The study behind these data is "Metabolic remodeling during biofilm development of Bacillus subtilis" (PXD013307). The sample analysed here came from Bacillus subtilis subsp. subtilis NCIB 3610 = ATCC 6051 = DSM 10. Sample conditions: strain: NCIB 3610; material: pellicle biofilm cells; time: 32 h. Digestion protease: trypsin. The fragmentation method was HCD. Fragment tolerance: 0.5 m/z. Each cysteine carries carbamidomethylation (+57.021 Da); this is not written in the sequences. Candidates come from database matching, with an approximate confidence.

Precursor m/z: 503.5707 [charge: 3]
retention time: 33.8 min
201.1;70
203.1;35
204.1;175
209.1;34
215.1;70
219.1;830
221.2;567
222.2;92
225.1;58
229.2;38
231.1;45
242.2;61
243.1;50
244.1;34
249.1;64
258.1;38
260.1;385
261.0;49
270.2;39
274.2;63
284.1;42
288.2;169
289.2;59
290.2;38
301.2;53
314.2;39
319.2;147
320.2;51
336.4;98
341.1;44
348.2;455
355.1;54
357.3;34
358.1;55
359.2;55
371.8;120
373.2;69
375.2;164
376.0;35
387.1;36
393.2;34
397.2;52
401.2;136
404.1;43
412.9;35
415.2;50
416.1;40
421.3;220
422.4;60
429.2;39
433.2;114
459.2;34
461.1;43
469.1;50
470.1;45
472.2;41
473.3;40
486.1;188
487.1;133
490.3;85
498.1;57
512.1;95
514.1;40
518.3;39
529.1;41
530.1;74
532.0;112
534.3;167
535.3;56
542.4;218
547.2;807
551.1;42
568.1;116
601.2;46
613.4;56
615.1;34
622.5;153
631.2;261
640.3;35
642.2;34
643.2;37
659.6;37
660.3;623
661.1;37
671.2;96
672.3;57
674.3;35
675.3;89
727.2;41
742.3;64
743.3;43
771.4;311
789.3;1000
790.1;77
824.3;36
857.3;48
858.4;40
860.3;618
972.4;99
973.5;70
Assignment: TFCQDDAHIFVR
How sure: 99%
Other contenders: none
Formula: C66H97N19O20S
Calculated monoisotopic mass: 1507.6878 Da
Share of listed intensity explained: 17%
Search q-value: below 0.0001
Taxon: Bacillus subtilis
Observed mass: 1507.690 Da
Order not shown by the fragments: T1-F2, C3-Q4, V11-R12
Annotated peaks: {"221.2": "a2", "631.2": "y10 2+", "421.3": "y3", "534.3": "y4", "375.2": "b6-H2O 2+", "371.8": "y6 2+", "972.4": "y8", "336.4": "y5 2+", "671.2": "y5", "973.5": "y8 13C", "249.1": "b2", "274.2": "y2", "422.4": "y3 13C", "535.3": "y4 13C"}